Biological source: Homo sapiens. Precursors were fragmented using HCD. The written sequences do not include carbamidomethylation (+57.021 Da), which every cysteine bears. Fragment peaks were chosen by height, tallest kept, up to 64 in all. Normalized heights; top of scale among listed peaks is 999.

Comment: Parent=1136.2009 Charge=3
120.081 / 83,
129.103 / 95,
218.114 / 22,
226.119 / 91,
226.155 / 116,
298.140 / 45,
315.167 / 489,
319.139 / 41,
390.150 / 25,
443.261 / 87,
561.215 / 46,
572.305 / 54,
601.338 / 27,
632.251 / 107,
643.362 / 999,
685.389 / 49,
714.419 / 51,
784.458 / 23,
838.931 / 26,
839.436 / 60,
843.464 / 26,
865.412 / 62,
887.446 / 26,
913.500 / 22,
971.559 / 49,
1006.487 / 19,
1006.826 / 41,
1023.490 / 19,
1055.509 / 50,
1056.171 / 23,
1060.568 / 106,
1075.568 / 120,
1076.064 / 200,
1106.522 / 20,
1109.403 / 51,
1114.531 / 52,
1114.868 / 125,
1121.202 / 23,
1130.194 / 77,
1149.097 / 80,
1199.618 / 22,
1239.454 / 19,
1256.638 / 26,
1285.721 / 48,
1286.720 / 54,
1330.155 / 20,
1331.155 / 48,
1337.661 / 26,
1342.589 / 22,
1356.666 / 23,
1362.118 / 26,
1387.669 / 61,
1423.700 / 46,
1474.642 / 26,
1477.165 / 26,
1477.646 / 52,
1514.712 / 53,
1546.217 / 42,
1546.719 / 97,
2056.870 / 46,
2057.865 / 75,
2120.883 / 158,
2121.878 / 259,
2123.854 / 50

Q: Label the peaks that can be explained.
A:
ion	m/z
y11(2+)	643.362
y3	315.167
y18(2+) iso1	1076.064
y18(2+)	1075.568
int(PK)	226.155
b6-NH3	632.251
y9	1060.568
b26(2+)	1546.719
int(PQ)	226.119
y4	443.261
immonium F	120.081
y19(2+)	1149.097
y11 iso1	1286.720
y5	572.305
int(PKFEVI)	714.419
y6	685.389
y11	1285.721
b5-NH3	561.215
y3-NH3	298.140
int(FGN)	319.139
int(PKFEV)	601.338
y14(2+)	838.931
y21(2+)	1256.638
b3-NH3	390.150
y7	784.458
y8	913.500
y2	218.114
y20(2+)	1199.618

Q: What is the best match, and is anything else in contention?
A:
  QMFGNADMNTFPTFKFEDPKFEVIEKPQA 0.90

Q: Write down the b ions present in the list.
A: b26.

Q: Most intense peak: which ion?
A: The ion y11(2+) accounts for m/z 643.362: the last 11 residues (PKFEVIEKPQA), charge 2+.

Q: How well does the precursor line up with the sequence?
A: Calculation gives m/z 1136.2089, hence an error of -7.1 ppm.

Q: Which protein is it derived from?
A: ATP synthase peripheral stalk subunit F6, mitochondrial (ATP5PF, P18859), residues 80 to 108.